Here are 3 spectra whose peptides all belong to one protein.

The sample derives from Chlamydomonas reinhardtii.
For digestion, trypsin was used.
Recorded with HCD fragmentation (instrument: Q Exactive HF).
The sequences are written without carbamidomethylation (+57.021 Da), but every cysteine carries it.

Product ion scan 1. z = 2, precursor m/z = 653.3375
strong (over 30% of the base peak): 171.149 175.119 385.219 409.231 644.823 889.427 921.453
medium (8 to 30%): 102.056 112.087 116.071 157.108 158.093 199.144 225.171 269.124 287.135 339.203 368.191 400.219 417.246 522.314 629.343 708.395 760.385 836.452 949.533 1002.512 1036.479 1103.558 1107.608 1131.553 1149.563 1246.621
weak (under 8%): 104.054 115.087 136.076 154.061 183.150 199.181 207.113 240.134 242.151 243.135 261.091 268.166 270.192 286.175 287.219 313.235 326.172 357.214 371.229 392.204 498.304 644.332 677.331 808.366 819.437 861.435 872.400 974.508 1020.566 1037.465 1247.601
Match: RLDLMMEIER [very high]
Peak identities:
y1+	175.119
y3+	417.246
y5+	677.331
y6+	808.366
y7+	921.453
y8+	1036.479
y9+	1149.563
b2+	270.192
b3+	385.219
b4+	498.304
b5+	629.343
b6+	760.385
b7+	889.427
b8+	1002.512
b9+	1131.553
y1-H2O+	157.108
y1-NH3+	158.093
y2-NH3+	287.135
y3-NH3+	400.219
b3-NH3+	368.191
b7-NH3+	872.400
a7+	861.435
a9+	1103.558
precursor-H2O++	644.332
precursor-NH3++	644.823
internal EI	243.135
internal ME	261.091
immonium E	102.056
immonium M	104.054
immonium R-NH3	112.087

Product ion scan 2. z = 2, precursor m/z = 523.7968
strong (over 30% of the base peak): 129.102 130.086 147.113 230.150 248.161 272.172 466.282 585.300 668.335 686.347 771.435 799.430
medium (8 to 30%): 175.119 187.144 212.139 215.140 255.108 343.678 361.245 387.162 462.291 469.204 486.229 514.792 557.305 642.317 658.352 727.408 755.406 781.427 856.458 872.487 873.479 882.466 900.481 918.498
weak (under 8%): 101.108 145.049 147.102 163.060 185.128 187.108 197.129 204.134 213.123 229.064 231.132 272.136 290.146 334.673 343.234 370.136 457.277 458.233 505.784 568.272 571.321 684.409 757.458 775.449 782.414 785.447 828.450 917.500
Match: DRDVVTLTK [very high]
Peak identities:
y1+	147.113
y2+	248.161
y3+	361.245
y4+	462.291
y7+	775.449
y8++	466.282
b2+	272.136
b3+	387.162
b4+	486.229
b5+	585.300
b6+	686.347
b6++	343.678
b7+	799.430
b8+	900.481
y1-H2O+	129.102
y1-NH3+	130.086
y2-H2O+	230.150
y2-NH3+	231.132
y3-H2O+	343.234
y8-H2O++	457.277
b2-NH3+	255.108
b3-NH3+	370.136
b4-NH3+	469.204
b5-NH3+	568.272
b6-H2O+	668.335
b6-H2O++	334.673
b7-H2O+	781.427
b8-H2O+	882.466
a4+	458.233
a5+	557.305
a6+	658.352
a7+	771.435
a8+	872.487
precursor-H2O++	514.792
internal TL-CO	187.144
internal TL-H2O	197.129
internal TL	215.140
immonium K	101.108

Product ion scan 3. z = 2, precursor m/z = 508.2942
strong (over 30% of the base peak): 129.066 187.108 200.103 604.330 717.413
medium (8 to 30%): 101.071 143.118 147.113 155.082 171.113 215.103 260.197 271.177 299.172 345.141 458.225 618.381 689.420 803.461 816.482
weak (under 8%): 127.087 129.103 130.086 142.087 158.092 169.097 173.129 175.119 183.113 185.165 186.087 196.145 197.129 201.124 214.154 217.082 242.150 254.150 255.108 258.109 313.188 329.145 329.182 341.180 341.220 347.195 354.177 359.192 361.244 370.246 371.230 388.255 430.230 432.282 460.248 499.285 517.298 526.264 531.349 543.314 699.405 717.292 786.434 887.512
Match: GAAVLSEQIK [very high]
Peak identities:
y1+	147.113
y2+	260.197
y3+	388.255
y4+	517.298
y5+	604.330
y6+	717.413
y7+	816.482
y8+	887.512
b2+	129.066
b3+	200.103
b4+	299.172
b6+	499.285
y1-H2O+	129.103
y1-NH3+	130.086
y3-H2O+	370.246
y3-NH3+	371.230
y6-H2O+	699.405
a2+	101.071
a4+	271.177
internal AAV	242.150
internal SEQ	345.141
internal LSEQ	458.225
Probably co-isolated: DVNASVATIK (2+, m/z 509.28): b2+ 215.103, b3+ 329.145, y3+ 361.244, y4+ 432.282, y5+ 531.349, y6+ 618.381, y7+ 689.420, y8+ 803.461

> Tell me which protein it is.
Cilia- and flagella-associated protein 45 (CFAP45, A8I9E8).

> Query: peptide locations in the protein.
DRDVVTLTK (54-62), RLDLMMEIER (183-192), GAAVLSEQIK (213-222).

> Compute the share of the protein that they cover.
They account for 29 of the protein's 501 residues (6%).